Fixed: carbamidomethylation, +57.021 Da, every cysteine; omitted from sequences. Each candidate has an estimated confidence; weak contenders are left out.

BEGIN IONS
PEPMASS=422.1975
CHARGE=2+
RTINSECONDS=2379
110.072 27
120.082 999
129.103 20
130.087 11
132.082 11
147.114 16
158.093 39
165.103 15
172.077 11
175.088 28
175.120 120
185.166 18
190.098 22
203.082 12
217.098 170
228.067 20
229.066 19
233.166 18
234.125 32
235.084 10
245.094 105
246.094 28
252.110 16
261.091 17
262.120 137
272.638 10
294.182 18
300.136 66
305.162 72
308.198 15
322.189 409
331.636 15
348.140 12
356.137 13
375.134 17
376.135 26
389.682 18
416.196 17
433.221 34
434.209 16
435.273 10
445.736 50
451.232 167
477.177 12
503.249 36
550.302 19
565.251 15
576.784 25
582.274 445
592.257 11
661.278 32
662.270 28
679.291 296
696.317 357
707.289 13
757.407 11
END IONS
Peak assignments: [(175.120, "y1"), (322.189, "y2"), (451.232, "y3"), (582.274, "y4"), (696.317, "y5"), (262.120, "b2"), (158.093, "y1-NH3"), (305.162, "y2-NH3"), (433.221, "y3-H2O"), (434.209, "y3-NH3"), (565.251, "y4-NH3"), (679.291, "y5-NH3"), (245.094, "b2-NH3"), (376.135, "b3-NH3"), (234.125, "a2"), (246.094, "int. NM"), (261.091, "int. ME"), (375.134, "int. NME"), (120.082, "imm F")]
Possible peptides:
#1 FNMEFR [confident, 99%]
PTMs: none | Calculated mass: 842.3745 Da | Error: +7.0 ppm | Matched intensity: 79% | Taxon: Homo sapiens | Measured neutral mass: 842.380 Da | Order not shown by the fragments: none

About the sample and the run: Species sampled: Homo sapiens. The digesting enzyme was trypsin. The method of fragmentation was HCD.